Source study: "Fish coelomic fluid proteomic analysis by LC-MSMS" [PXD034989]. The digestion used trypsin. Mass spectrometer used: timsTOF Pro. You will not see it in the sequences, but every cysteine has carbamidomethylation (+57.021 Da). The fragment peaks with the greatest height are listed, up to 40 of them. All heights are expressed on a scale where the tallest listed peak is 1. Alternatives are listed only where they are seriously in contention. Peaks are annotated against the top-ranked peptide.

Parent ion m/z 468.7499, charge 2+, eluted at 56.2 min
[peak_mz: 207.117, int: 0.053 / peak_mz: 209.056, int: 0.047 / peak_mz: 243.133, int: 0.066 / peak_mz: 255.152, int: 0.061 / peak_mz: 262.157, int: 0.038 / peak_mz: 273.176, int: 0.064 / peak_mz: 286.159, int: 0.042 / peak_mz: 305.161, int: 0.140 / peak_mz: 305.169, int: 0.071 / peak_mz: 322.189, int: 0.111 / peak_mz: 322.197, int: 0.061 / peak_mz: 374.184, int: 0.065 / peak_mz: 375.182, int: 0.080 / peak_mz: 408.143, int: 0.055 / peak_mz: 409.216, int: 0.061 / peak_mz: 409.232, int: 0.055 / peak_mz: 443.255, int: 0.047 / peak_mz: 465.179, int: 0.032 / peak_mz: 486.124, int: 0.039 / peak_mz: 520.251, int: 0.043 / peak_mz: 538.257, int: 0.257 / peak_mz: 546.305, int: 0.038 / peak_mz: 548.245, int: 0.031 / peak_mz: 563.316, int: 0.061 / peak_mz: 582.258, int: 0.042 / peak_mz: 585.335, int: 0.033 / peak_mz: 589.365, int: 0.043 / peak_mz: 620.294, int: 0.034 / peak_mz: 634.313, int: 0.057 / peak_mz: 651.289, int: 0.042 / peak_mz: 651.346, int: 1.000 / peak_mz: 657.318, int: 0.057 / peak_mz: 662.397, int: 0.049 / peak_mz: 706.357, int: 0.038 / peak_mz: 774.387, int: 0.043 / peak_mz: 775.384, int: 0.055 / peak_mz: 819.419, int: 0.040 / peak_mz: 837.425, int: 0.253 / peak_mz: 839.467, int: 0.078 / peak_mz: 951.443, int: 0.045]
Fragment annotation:
322.19 y2 +FR
409.22 y3 +S
538.26 y4 +E
651.35 y5 +L
837.43 y6 +W
286.16 b2 +VW
305.16 y2-NH3
520.25 y4-H2O
634.31 y5-NH3
819.42 y6-H2O
243.13 int LE
Hits:
  VWLESFR: 99%
PTMs: none
Molecular formula: C45H65N11O11
Mass error: -1.3 ppm
Cleavages seen: 5 of 6
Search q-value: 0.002
Protein match: Complement C1q subcomponent subunit A-like (c1qa, A0A8D0AN93)
Precursor neutral mass: 935.485 Da